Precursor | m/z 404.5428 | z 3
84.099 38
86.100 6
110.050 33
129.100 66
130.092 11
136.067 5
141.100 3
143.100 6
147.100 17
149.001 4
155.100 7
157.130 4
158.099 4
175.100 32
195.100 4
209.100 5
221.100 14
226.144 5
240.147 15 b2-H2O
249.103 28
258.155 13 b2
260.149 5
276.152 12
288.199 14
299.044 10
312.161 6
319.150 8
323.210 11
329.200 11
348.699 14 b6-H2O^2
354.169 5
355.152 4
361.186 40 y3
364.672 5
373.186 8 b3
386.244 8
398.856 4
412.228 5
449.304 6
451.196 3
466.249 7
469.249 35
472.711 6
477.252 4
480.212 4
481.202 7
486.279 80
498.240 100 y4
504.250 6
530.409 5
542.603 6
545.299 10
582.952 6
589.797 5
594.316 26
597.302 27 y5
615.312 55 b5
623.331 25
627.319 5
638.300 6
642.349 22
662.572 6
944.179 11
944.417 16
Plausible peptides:
* TRDNKVHGER (prob. 95%)
Modifications: none | Chemical formula: C48H82N20O17 | Theoretical neutral mass: 1210.6167 Da | Mass error: -8.3 ppm | Explained intensity: 28% | Bonds covered: 5 of 9 | Protein: Threonine--tRNA ligase 1, cytoplasmic (TARS1, P26639) | Protein positions: 690-699 | Order not shown by the fragments: T1-R2, N4-K5, G8-R10

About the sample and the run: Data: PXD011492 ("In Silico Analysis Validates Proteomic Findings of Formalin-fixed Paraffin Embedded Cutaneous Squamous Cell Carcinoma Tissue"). The sample analysed here came from Homo sapiens. Recorded for this sample: material: skin tissue, formalin-fixed paraffin-embedded, laser-capture microdissected; clinical group: cutaneous squamous cell carcinoma tumor. The proteins underwent trypsin digestion. MS/MS acquired on LTQ Orbitrap.